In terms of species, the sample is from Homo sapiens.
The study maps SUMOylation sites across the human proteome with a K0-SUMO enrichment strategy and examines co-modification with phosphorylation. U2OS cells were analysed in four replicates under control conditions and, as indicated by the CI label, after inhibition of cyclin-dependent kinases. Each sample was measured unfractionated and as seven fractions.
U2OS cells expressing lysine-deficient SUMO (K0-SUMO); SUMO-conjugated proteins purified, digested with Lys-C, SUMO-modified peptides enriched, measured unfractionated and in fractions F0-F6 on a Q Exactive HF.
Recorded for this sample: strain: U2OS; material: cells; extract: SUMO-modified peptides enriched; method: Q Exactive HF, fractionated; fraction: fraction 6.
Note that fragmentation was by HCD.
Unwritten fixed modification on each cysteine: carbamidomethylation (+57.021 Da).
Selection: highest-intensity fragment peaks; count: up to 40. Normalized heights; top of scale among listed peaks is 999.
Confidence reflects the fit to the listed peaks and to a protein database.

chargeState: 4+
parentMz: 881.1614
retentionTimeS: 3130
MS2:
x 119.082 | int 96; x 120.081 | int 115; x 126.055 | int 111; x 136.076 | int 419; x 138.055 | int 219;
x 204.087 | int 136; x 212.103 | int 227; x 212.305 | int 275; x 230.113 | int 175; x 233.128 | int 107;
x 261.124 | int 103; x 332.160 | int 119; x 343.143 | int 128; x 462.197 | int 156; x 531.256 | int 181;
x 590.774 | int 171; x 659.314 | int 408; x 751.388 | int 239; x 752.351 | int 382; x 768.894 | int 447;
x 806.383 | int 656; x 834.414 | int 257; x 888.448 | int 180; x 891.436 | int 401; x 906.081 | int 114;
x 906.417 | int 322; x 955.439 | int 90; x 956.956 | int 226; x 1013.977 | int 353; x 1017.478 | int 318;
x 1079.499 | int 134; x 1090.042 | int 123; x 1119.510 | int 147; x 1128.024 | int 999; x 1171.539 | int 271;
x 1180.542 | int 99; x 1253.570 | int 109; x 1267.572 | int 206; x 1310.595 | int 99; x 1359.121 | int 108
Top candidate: PYAAGAQFPNYSPMNMNMGVNVAAHHGPGAFFR
Confidence: firm, 99%
Other candidates: nothing close
Mods: none
Chemical formula: C158H225N45O42S3
Precursor error: +4.2 ppm
Protein match: Zinc finger protein ZIC 3 (ZIC3, O60481)
Neutral mass: 3520.616 Da
Residues the ladder does not order: P1-Y2, A4-A6, P9-N10, G19-H25, G27-R33
Fragment ions: y21²⁺ (1128.024), b8 (806.383), y15²⁺ (768.894), imm. Y (136.076), b7 (659.314), y17²⁺ (891.436), y21³⁺ (752.351), y19²⁺ (1013.977), y25³⁺ 13C (906.417), b10 (1017.478), y22²⁺ (1171.539), y16²⁺ (834.414), y7 (751.388), int PN (212.103), y18²⁺ (956.956), b12 (1267.572), b6 (531.256), y8 (888.448), int PNYS (462.197), y21-NH3²⁺ (1119.510), y20²⁺ (1079.499), int PMN (343.143), b3 (332.160), imm. F (120.081), y25³⁺ (906.081), a2 (233.128), b2 (261.124), b11 (1180.542)